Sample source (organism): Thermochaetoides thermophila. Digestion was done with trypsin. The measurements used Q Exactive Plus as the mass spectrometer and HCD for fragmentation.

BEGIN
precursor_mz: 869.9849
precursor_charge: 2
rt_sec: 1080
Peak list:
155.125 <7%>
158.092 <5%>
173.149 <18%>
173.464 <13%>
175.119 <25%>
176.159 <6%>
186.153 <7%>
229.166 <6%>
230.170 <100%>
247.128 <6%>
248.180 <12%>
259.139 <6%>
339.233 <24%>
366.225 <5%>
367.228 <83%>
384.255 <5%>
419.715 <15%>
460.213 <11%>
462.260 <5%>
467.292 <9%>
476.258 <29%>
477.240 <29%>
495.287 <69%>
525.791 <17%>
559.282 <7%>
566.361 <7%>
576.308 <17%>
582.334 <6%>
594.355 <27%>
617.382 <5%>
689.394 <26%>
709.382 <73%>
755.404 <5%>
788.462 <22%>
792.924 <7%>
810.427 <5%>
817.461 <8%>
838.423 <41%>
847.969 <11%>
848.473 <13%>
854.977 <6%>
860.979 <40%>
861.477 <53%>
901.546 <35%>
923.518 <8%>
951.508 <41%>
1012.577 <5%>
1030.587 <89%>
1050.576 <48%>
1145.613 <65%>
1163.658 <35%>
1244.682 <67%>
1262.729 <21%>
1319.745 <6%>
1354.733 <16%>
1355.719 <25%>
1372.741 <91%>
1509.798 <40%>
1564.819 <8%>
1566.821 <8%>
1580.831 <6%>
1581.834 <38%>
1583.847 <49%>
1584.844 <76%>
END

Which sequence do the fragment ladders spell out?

The precursor, m/z 869.9849 with charge state 2+, has neutral mass 1737.955 Da.

We read the y series from the C-terminus, starting from water plus a proton (19.018):
y1 175.119: +156.101 = R
y ion 477.240: +302.121 = a gap, not read here
y ion 576.308: +99.068 = V
y ion 689.394: +113.086 = L/I
y ion 788.462: +99.068 = V
y ion 901.546: +113.084 = L/I
y ion 1030.587: +129.041 = E
y ion 1145.613: +115.026 = D
y ion 1244.682: +99.069 = V
y ion 1372.741: +128.059 = Q
Difference between MH+ and the last y ion: 366.22 = H with the terminal +229.16

From the N-terminus, the b series, with one proton (1.007) as its origin:
b1 367.228: +366.221 = H with the terminal +229.16
b2 495.287: +128.059 = Q
b3 594.355: +99.068 = V
b4 709.382: +115.027 = D
b5 838.423: +129.041 = E
b6 951.508: +113.085 = L/I
b7 1050.576: +99.068 = V
b8 1163.658: +113.082 = L/I
b9 1262.729: +99.071 = V
b10 1319.745: +57.016 = G

The complement of y 175.119 lies 245.11 from b 1319.745: a gap, not read here

So far the sequence reads (tmt)-HQVDELVLVG<gap 245.11>R, with masses in place of the unread parts. Each L may be isoleucine.

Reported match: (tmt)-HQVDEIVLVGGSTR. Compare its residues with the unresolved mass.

GST weighs 245.101, for the gap of 245.11.
Calculated mass 1737.958 Da; observed 1737.955 Da.

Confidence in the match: 99%
Peaks accounted for:
- 230.170: intact tag
- 1372.741: y13
- 1030.587: y10
- 367.228: b1
- 709.382: b4
- 495.287: b2
- 1244.682: y12
- 1145.613: y11
- 861.477: precursor-NH3^2
- 1050.576: b7
- 951.508: b6
- 838.423: b5
- 860.979: precursor-H2O^2
- 901.546: y9
- 1163.658: b8
- 477.240: y5
- 594.355: b3
- 689.394: y7
- 175.119: y1
- 1355.719: y13-NH3
- 339.233: a1
- 788.462: y8
- 1262.729: b9
- 525.791: b7^2
- 576.308: y6
- 1354.733: y13-H2O
- 460.213: y5-NH3
- 467.292: a2
- 923.518: a6
- 559.282: y6-NH3
- 566.361: a3
- 582.334: b8^2
- 1319.745: b10
- 259.139: y2-NH3
- 1012.577: y10-H2O
- 810.427: a5
- 158.092: y1-NH3